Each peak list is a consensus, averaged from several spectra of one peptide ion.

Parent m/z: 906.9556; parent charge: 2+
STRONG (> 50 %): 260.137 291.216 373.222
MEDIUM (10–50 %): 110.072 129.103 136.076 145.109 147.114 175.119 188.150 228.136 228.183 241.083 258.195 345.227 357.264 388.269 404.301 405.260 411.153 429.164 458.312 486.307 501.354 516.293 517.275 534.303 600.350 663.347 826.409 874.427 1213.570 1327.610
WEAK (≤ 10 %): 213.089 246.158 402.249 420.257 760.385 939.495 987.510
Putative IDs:
1. (+144.10)-DIINC(+57.02)NIYEENK(+144.10) | 0.99
Modified residues: an iTRAQ 4-plex tag on the N-terminus, carbamidomethylation on C5 and an iTRAQ 4-plex tag on K12
Molecular formula: C72[13C]6H125N19[15N]2O26S
Matched intensity: 70%
Residues the ladder does not order: none
Annotated peaks: y1 = 291.216, b1 = 260.137, b2 = 373.222, y2 = 405.260, whole tag = 145.109, y5 = 826.409, b3 = 486.307, imm Y = 136.076, y3 = 534.303, b4 = 600.350, a2 = 345.227, y4 = 663.347, y3-NH3 = 517.275, b6 = 874.427, y9 = 1327.610, y8 = 1213.570, internal-IN = 228.136, y3-H2O = 516.293, a3 = 458.312, b5 = 760.385, b7 = 987.510, y6 = 939.495

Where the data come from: Species of origin: Plasmodium falciparum. The method of fragmentation was HCD.